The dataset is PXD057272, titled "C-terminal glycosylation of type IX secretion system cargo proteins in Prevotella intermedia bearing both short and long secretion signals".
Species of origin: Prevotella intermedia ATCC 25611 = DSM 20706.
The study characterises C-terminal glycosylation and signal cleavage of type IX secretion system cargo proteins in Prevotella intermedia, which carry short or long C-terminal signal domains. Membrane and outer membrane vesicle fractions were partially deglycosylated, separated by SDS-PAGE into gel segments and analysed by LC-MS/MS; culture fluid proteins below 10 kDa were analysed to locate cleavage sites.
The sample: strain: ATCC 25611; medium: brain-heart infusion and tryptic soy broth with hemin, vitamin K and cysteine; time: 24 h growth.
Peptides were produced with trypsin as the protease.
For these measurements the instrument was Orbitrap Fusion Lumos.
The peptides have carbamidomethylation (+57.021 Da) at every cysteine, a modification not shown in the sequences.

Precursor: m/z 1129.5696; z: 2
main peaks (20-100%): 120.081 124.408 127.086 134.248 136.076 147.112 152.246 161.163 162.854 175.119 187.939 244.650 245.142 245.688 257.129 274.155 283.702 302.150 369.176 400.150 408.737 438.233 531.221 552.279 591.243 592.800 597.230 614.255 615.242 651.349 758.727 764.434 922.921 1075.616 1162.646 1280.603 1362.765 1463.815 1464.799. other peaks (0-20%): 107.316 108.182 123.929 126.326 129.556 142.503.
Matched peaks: y1 147.112 | y4 438.233 | y5 552.279 | y6 651.349 | y7 764.434 | y10 1075.616 | y11 1162.646 | y13 1362.765 | y14 1463.815 | b2 302.150 | b4 531.221 | b3-NH3 400.150 | b5-H2O 614.255 | b5-NH3 615.242 | a1 127.086 | a2 274.155 | F immonium 120.081 | Y immonium 136.076
Leading candidate: (+26.02)-QFDNTYTTVSPLTLVNGSFK
Match probability: 85%
Runners-up: none close
Modified residues: an acetaldehyde adduct on the N-terminus; Calculated mass: 2257.1267 Da; Precursor mass error: -0.9 ppm; Matched intensity: 52%; Cleavages seen: 11 of 19; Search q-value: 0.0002